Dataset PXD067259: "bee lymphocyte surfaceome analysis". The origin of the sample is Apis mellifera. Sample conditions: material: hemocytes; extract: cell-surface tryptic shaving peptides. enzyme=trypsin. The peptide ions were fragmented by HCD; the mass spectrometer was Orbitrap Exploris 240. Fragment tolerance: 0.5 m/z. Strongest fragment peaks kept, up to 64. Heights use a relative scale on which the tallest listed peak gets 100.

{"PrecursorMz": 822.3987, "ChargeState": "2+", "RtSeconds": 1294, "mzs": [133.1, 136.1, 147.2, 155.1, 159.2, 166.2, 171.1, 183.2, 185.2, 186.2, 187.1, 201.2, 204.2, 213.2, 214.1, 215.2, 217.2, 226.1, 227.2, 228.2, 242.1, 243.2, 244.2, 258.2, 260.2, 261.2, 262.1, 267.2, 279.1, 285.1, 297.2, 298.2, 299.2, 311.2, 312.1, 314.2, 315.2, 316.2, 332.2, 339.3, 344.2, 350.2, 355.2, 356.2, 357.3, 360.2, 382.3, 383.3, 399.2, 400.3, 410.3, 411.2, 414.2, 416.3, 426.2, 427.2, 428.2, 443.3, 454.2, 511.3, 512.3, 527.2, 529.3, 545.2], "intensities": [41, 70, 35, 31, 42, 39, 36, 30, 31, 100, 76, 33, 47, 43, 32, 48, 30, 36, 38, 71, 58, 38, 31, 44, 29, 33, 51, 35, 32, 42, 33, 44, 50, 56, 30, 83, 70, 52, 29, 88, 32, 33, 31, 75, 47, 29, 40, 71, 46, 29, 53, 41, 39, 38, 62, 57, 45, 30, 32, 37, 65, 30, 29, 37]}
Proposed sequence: no peptide assigned
Precursor neutral mass: 1642.783 Da